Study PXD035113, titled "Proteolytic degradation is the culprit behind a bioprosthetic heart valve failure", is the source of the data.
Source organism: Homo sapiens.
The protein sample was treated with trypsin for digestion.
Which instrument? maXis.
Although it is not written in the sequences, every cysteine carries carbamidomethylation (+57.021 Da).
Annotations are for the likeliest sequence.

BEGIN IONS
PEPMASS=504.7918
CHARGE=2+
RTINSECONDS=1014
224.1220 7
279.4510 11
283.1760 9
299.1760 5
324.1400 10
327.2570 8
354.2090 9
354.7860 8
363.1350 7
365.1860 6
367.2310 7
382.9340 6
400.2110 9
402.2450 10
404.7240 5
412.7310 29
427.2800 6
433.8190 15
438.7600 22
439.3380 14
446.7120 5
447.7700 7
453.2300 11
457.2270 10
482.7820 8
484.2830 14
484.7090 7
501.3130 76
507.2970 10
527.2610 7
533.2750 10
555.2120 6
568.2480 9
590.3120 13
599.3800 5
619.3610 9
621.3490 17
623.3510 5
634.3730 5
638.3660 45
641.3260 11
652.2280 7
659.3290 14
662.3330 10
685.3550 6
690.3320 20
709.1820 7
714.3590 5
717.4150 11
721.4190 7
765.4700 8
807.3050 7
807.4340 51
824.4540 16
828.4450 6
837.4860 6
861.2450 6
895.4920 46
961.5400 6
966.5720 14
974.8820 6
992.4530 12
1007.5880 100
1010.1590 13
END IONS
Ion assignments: 402.2450 = y3; 501.3130 = y4; 638.3660 = y5; 824.4540 = y6; 412.7310 = y6 2+; 895.4920 = y7; 438.7600 = b7 2+; 484.2830 = y4-NH3; 621.3490 = y5-NH3; 807.4340 = y6-NH3
Best candidate: IAWHVIRN 99%
Mods: none
Theoretical neutral mass: 1007.5665 Da
Backbone bonds with an ion: 6 of 7
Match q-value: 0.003
From protein: Carboxypeptidase B2 (CPB2, Q96IY4)
Location: 415-422
Protein's organism: Homo sapiens
Precursor neutral mass: 1007.569 Da
Termini: one end was not made by the enzyme